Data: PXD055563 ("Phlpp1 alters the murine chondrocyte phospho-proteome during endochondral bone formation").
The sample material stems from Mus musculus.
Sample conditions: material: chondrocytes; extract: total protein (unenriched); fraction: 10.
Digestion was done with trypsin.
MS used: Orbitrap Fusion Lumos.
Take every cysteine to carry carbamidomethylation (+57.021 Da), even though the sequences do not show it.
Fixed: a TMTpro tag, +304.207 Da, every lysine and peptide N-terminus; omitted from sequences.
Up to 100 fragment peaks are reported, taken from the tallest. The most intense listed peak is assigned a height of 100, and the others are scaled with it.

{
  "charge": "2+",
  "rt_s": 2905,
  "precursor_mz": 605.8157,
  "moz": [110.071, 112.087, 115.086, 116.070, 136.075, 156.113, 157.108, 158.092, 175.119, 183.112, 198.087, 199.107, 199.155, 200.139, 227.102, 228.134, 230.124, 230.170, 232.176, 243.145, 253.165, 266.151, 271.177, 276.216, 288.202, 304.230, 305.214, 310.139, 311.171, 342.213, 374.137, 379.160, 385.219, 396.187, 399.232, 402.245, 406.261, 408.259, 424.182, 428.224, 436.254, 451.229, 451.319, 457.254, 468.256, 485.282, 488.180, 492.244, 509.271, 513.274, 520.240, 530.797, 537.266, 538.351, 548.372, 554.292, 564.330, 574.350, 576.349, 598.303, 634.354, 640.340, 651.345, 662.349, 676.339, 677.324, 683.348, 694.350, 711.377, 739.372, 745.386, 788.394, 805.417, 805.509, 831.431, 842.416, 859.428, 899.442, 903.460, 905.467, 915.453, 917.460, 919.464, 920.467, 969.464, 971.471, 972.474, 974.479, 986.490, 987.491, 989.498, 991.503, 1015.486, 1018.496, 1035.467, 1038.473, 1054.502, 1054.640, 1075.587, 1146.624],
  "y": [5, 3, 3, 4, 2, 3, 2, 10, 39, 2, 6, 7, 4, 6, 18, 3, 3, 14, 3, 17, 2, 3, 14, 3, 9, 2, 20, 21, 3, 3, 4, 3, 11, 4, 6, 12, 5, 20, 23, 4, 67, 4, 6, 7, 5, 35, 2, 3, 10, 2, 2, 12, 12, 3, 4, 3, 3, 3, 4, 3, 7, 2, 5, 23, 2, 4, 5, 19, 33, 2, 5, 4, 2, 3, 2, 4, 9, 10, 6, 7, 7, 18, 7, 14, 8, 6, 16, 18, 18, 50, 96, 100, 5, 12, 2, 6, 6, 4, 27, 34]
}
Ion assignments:
b1: 436.254
y1: 175.119
y4-CH4SO: 485.282
y6-CH4SO: 711.377
b3: 662.349
a1: 408.259
intact tag: 305.214
y2-NH3: 271.177
b6-H2O: 1018.496
y3: 402.245
y3-NH3: 385.219
y1-NH3: 158.092
y2: 288.202
b5-CH4SO: 859.428
a3: 634.354
b4-CH4SO: 745.386
imm R-NH3: 112.087
y1-H2O: 157.108
Matches:
* MPEM(+15.99)NIR (95%)
Mods: oxidation on M4
Elemental formula: C44[13C]7H88N12[15N]2O15S2
Matched intensity: 29%
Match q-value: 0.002
Species: Mus musculus
Residues the ladder does not order: P2-E3